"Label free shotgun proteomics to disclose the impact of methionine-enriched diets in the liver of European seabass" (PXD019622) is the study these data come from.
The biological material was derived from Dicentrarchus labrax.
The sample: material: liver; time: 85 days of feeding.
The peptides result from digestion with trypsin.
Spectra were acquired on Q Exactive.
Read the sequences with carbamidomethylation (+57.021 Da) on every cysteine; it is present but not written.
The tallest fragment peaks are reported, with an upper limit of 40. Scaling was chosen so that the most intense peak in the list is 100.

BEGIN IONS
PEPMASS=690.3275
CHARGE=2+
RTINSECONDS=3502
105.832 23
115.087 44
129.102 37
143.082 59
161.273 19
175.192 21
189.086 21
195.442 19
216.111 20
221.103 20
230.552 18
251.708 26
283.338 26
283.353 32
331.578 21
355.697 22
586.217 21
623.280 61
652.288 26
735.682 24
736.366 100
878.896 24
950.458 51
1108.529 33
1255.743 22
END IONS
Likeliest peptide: AAESADVISETMR, good
Elemental formula: C55H94N16O23S
Calculated mass: 1378.6398 Da
Share of listed intensity explained: 44%
Backbone bonds with an ion: 5 of 12
Source protein: DCC-interacting protein 13-alpha (appl1, A0A8C4DD43)
Species: Dicentrarchus labrax
Annotated peaks: 623.28 [y(5)], 736.37 [y(6)], 950.46 [y(8)], 1108.53 [y(10)], 143.08 [b(2)], 115.09 [a(2)]